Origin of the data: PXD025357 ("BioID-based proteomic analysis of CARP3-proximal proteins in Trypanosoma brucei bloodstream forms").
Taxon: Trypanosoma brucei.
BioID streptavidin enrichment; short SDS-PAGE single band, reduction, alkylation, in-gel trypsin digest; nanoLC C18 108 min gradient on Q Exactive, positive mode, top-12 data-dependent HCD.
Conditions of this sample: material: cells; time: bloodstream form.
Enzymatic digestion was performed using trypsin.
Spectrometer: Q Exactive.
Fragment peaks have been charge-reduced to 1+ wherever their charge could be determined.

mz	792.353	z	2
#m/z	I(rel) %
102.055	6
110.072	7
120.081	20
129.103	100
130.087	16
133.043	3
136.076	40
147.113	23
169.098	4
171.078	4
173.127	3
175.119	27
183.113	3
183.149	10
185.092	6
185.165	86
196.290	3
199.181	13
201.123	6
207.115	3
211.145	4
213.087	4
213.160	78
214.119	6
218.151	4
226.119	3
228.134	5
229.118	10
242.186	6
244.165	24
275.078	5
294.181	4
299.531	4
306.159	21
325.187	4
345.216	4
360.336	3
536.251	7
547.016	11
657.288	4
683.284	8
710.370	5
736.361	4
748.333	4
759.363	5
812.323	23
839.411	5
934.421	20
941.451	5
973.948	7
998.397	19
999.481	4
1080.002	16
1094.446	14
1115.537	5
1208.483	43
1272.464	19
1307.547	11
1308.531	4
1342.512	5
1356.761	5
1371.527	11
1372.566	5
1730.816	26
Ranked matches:
1. IVVNC(+57.02)WEM(+15.99)SE(+14.02)MR, probable, 90%
Chemical formula: C66H106N18O21S3; Theoretical neutral mass: 1582.6942 Da; Explained intensity: 42%; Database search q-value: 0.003; Residues the ladder does not order: I1-V2, N4-C5, S9-E10
Annotation: 175.119 [y1]; 306.159 [y2]; 536.251 [y4]; 683.284 [y5]; 812.323 [y6]; 998.397 [y7]; 1272.464 [y9]; 1371.527 [y10]; 213.160 [b2]; 748.333 [y6-CH4SO]; 1208.483 [y9-CH4SO]; 1307.547 [y10-CH4SO]; 185.165 [a2]; 102.055 [immonium E]; 133.043 [immonium C(cam)]